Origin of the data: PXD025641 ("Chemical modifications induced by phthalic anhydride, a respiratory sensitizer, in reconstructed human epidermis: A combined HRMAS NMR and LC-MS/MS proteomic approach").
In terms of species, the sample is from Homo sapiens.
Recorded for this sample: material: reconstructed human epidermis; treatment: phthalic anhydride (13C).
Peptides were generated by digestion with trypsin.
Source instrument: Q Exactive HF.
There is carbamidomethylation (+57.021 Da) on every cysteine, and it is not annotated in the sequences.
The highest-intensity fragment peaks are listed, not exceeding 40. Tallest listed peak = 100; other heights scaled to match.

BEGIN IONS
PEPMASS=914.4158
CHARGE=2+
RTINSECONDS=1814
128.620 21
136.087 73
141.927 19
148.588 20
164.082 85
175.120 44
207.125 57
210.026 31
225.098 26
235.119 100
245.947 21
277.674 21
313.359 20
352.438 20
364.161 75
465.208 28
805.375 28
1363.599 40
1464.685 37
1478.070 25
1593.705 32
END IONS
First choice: [Delta:H(2)C(2)]-HAETSSGGQAASSQEQAR [toss-up, 40%]
Ions assigned: 235.119 -> b2+; 164.082 -> b1+; 364.161 -> b3+; 136.087 -> a1+; 207.125 -> a2+; 175.120 -> y1+; 1363.599 -> y14+; 1464.685 -> y15+; 1593.705 -> y16+; 805.375 -> y7+; 465.208 -> b4+